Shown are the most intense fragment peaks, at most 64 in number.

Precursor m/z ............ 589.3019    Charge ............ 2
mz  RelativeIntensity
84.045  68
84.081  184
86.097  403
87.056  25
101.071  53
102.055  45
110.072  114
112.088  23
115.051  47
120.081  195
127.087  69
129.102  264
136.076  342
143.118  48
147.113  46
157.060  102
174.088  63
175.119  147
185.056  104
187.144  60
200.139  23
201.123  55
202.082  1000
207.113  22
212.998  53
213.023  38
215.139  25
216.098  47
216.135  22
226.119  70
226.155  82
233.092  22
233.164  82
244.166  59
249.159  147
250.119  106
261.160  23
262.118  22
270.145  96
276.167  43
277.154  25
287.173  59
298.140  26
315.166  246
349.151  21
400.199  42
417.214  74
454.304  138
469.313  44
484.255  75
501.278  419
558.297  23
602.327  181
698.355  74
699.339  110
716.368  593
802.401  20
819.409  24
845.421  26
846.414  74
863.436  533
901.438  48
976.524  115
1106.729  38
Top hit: SNLFNTPQTR (99%)
Elemental formula: C50H80N16O17
Monoisotopic mass: 1176.5887 Da
Error: +0.4 ppm
Share of listed intensity explained: 66%
Backbone bonds with an ion: 7 of 9
Protein match: Dipeptidase (DPMN_063759, A0A9D4CBJ7)
Protein positions: 22-31
Observed mass: 1176.589 Da
Order taken from the database: S1-N2, P7-Q8
Labelled peaks: 175.119 (y1); 276.167 (y2); 501.278 (y4); 602.327 (y5); 716.368 (y6); 863.436 (y7); 976.524 (y8); 202.082 (b2); 315.166 (b3); 484.255 (y4-NH3); 698.355 (y6-H2O); 699.339 (y6-NH3); 845.421 (y7-H2O); 846.414 (y7-NH3); 185.056 (b2-NH3); 298.140 (b3-NH3); 174.088 (a2); 287.173 (a3); 216.098 (internal-NT); 226.119 (internal-PQ); 233.164 (internal-LF-CO); 261.160 (internal-LF); 262.118 (internal-FN); 84.045 (imm(Q-NH3)); 86.097 (imm(L/I)); 87.056 (imm(N)); 101.071 (imm(Q)); 112.088 (imm(R-NH3)); 120.081 (imm(F))

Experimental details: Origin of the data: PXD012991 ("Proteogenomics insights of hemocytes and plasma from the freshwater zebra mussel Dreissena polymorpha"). Sample: Dreissena polymorpha. Proteins were digested with trypsin. Which instrument? Q Exactive.